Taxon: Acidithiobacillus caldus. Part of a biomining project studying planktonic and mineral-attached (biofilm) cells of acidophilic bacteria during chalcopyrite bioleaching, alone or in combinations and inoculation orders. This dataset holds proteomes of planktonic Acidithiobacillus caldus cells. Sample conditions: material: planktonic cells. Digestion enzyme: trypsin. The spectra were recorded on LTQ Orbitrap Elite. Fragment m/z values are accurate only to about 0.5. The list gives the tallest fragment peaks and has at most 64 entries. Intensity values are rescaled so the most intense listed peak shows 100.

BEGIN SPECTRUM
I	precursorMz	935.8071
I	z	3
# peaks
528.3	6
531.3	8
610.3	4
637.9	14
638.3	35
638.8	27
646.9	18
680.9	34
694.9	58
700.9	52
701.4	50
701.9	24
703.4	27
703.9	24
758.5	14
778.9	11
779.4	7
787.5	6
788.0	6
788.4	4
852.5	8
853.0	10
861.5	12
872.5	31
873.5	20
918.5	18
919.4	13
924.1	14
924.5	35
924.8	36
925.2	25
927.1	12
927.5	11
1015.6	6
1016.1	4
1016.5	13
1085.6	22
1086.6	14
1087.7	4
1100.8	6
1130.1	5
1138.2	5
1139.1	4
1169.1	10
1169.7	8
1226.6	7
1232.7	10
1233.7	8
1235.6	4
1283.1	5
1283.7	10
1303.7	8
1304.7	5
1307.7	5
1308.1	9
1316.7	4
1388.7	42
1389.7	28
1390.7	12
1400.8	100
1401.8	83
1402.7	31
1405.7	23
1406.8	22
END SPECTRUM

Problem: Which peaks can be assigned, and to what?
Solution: {"y4": 531.3, "b12 2+": 646.9, "y12 2+": 700.9, "b13 2+": 703.4, "y6": 758.5, "b15 2+": 787.5, "y7": 872.5, "y7 13C": 873.5, "y9": 1085.6, "y9 13C": 1086.6, "b21 2+": 1138.2, "y10": 1232.7, "y10 13C": 1233.7, "b11": 1235.6, "y23 2+": 1283.1, "y11": 1303.7, "y11 13C": 1304.7, "b24 2+": 1316.7, "y12": 1400.8, "y12 13C": 1401.8, "b13": 1405.7, "b13 13C": 1406.8}

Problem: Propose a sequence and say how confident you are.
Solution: QLLDHAAEHGYGIPAFNVNNLEQVR (99%)

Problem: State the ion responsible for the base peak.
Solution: It is y12 at m/z 1400.8: the last 12 residues (PAFNVNNLEQVR), charge 1+.

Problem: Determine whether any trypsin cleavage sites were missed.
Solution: The peptide contains none.

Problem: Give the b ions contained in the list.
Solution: b11, b12, b13, b15, b21 and b24.